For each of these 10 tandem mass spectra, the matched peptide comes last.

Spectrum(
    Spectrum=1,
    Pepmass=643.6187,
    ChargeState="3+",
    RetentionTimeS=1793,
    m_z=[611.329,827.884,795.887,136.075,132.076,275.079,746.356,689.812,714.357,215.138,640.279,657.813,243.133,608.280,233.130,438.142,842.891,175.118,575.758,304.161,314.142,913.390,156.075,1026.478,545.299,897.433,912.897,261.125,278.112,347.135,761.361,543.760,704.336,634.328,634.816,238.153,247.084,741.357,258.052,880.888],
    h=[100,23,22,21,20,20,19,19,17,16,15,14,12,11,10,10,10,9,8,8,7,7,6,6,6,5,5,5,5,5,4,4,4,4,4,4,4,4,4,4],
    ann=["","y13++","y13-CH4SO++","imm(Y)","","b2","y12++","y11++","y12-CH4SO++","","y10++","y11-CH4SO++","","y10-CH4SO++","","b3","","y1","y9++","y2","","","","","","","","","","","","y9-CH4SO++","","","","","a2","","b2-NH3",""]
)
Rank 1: NC(+57.02)YLVEGDEM(+15.99)RLEER
Posterior probability: 0.99
Other possibilities: none found

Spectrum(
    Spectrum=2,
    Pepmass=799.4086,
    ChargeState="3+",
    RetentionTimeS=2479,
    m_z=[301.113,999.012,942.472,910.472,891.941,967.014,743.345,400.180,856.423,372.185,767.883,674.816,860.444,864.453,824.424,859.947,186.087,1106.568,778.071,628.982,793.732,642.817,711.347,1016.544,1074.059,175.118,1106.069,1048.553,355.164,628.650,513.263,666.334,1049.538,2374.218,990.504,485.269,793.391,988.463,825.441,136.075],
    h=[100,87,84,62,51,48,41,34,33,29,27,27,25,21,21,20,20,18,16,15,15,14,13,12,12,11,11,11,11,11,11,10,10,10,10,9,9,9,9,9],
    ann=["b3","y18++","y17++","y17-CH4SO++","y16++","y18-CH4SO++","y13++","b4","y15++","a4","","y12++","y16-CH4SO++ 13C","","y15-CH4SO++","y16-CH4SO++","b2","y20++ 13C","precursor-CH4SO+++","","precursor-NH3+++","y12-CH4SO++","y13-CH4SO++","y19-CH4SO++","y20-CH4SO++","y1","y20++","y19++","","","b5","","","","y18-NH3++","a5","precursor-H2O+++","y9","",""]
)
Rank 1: ANDVLTAIIHGM(+15.99)RPEESSANVR
Posterior probability: 0.90
Other possibilities: none found

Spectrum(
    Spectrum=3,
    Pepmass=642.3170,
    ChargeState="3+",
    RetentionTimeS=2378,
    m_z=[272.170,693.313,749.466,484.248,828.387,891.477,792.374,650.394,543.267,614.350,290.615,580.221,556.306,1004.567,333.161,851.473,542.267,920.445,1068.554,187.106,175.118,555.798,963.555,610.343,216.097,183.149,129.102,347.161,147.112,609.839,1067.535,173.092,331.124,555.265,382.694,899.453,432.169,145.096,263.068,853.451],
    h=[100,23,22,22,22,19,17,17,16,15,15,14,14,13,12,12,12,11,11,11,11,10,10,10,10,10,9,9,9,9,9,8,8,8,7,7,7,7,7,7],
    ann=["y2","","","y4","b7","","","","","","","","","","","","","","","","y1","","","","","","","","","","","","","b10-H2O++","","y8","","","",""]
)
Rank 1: LSVHFEDPTTSNLPDPR
Posterior probability: 0.90
Other possibilities: none found

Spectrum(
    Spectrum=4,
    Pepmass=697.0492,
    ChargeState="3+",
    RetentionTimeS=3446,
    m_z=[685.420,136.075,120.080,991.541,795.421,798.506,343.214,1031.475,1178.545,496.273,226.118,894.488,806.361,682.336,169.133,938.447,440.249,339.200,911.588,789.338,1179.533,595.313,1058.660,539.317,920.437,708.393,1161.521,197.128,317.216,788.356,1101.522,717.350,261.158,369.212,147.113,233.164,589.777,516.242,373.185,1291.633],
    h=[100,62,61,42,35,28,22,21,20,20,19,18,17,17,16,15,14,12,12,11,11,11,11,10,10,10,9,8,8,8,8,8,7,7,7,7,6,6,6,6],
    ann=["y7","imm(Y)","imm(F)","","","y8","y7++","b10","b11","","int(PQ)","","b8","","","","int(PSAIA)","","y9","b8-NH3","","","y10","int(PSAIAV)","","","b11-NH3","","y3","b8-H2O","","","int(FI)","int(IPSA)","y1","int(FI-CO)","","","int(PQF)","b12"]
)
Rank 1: LGYAGNTEPQFIIPSAIAVK
Posterior probability: 0.90
Other possibilities: none found

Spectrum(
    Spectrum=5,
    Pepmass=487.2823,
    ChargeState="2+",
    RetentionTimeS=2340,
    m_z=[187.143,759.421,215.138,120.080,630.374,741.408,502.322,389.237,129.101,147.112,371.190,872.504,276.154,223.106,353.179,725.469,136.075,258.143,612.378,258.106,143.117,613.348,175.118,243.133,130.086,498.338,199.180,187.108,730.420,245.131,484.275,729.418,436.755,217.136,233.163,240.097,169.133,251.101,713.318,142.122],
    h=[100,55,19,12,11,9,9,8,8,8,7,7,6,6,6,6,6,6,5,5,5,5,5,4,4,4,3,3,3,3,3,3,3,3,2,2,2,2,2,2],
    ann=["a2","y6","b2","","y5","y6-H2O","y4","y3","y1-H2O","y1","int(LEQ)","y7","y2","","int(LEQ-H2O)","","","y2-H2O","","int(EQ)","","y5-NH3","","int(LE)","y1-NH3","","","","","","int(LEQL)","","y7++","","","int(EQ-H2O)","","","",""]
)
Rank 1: TLEQLLEK
Posterior probability: 0.98
Other possibilities: none found

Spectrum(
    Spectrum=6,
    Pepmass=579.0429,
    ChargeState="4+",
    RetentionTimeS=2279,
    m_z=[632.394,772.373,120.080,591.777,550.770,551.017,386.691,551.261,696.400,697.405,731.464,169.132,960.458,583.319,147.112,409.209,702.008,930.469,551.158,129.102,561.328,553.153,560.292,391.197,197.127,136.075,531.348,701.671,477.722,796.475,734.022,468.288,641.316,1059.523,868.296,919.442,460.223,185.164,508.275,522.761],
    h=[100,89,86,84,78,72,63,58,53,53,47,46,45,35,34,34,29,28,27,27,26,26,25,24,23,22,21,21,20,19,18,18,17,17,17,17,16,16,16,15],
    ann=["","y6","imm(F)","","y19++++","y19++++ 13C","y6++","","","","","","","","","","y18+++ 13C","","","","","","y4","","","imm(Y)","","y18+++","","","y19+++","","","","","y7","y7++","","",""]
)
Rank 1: IPGGSVQHYQIDVFPDKC(+57.02)PR
Posterior probability: 0.90
Other possibilities: none found

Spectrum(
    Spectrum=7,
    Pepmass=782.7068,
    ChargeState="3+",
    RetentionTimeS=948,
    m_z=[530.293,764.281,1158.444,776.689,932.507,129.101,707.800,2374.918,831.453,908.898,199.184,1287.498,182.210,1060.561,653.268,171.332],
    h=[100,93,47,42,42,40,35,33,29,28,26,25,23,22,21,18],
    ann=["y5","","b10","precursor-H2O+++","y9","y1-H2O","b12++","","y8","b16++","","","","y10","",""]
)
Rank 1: RPGTEDDEEEKQTTSIPGTQK
Posterior probability: 0.90
Other possibilities: none found

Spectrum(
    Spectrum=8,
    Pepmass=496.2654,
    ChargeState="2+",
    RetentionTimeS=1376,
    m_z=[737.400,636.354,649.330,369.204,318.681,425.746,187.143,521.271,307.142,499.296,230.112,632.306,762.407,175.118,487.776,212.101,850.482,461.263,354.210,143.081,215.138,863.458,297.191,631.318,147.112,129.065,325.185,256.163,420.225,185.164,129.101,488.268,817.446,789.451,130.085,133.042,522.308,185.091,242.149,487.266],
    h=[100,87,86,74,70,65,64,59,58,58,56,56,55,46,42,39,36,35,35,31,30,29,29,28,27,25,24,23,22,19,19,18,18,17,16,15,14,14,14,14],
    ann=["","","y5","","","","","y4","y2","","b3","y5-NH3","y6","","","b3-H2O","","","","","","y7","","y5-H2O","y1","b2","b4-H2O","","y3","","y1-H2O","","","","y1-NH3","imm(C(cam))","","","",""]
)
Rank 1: GATLQTLC(+57.02)K
Posterior probability: 0.99
Other possibilities: none found

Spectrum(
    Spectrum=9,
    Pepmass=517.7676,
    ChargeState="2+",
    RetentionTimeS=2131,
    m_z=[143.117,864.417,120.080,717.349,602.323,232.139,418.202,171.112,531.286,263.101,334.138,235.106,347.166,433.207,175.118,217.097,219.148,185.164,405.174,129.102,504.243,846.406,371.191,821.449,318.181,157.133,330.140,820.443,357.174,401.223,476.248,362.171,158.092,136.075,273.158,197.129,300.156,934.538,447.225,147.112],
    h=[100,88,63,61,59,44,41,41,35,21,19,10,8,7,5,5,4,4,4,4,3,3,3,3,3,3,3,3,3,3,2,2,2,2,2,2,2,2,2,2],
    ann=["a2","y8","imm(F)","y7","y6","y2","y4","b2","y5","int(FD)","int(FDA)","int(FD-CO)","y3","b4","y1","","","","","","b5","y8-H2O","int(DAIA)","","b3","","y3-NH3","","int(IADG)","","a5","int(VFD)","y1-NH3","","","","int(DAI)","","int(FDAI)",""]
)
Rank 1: AVFDAIADGR
Posterior probability: 0.99
Other possibilities: none found

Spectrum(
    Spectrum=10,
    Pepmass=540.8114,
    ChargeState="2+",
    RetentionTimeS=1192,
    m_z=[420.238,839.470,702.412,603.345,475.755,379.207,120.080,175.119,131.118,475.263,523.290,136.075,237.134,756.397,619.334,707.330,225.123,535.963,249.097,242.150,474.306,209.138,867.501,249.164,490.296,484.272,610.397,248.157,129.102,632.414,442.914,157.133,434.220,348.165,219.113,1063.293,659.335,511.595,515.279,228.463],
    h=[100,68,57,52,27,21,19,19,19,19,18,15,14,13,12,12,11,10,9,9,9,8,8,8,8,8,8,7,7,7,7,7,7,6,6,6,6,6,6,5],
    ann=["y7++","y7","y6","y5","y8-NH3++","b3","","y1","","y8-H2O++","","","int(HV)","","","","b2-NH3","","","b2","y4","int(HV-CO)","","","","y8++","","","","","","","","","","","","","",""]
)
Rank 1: LQHVESIVR
Posterior probability: 0.99
Other possibilities: none found

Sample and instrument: The biological source of the sample is Caenorhabditis elegans. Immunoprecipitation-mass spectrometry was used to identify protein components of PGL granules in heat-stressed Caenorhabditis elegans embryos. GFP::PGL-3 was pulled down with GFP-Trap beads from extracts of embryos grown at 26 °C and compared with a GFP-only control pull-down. Sample conditions: material: embryos; treatment: heat stress (26 °C); extract: GFP-Trap immunoprecipitation. The protein sample was treated with trypsin for digestion. Peptides were fragmented with HCD and the spectra were recorded on Orbitrap Exploris 480.